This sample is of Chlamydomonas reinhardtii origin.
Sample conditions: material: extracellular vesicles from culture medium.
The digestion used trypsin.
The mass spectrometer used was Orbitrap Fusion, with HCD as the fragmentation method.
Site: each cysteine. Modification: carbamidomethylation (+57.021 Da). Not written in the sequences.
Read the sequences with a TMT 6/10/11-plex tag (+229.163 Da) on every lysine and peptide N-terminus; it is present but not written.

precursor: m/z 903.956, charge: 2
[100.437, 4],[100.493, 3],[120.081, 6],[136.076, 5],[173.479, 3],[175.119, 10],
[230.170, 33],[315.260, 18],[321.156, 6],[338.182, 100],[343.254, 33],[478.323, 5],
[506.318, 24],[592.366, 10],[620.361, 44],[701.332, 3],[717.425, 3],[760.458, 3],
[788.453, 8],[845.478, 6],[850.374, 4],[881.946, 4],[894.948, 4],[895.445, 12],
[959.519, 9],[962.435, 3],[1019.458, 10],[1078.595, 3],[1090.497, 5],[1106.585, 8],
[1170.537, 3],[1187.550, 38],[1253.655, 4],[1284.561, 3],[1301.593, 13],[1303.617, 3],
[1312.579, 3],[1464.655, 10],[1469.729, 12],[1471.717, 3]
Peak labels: {"y1 +R": 175.119, "y2 +Y": 338.182, "y5 +FTD": 701.332, "y8 +GGF": 962.435, "y9 +G": 1019.458, "y10 +A": 1090.497, "y11 +P": 1187.550, "y12 +N": 1301.593, "y13 +Y": 1464.655, "b1 +L": 343.254, "b2 +Y": 506.318, "b3 +N": 620.361, "b5 +PA": 788.453, "b6 +G": 845.478, "b8 +GG": 959.519, "b9 +F": 1106.585, "b10 +F": 1253.655, "b12 +TD": 1469.729, "y2-NH3": 321.156, "y12-NH3": 1284.561, "a1": 315.260, "a2": 478.323, "a3": 592.366, "a5": 760.458, "a9": 1078.595, "prec-H2O++": 894.948, "prec-NH3++": 895.445, "imm(F)": 120.081, "imm(Y)": 136.076, "intact tag": 230.170}
Leading candidate: LYNPAGGGFFTDYR (confident, 99%)
Modifications: only the fixed ones
Chemical formula: C82[13C]4H120N19[15N]O23
Bonds covered: 11 of 13
Measured neutral mass: 1805.897 Da